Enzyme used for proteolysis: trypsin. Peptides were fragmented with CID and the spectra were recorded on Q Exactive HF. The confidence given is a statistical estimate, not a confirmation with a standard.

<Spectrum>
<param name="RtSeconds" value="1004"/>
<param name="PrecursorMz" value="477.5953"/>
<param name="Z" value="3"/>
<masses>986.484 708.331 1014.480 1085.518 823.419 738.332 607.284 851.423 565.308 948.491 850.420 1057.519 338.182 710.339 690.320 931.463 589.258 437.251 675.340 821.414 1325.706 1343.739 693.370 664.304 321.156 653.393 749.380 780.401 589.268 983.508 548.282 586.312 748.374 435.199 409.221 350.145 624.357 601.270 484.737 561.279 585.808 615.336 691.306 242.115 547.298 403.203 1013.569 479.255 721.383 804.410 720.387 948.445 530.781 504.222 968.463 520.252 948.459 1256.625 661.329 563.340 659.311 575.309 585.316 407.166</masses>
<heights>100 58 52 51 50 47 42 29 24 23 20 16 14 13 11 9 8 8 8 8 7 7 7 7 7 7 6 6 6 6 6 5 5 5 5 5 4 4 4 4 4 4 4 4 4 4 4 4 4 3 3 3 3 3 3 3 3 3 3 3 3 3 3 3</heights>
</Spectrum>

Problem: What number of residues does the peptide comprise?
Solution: A total of 13 residues.

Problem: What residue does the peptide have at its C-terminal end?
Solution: The residue is arginine (R).

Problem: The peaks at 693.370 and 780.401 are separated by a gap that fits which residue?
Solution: With a residue mass of 87.032, serine (S) matches the gap of 87.031.

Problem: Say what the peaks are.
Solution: 565.308 -> y4; 948.491 -> y8; 338.182 -> y2; 931.463 -> y8-NH3; 437.251 -> y3; 1343.739 -> y12; 693.370 -> y5; 321.156 -> y2-NH3; 780.401 -> y6; 548.282 -> y4-NH3; 615.336 -> y11-NH3^2+; 242.115 -> b3; 547.298 -> b11^2+; 721.383 -> b8-NH3

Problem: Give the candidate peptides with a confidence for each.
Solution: SPGLKPASQQVYR (prob. 0.99)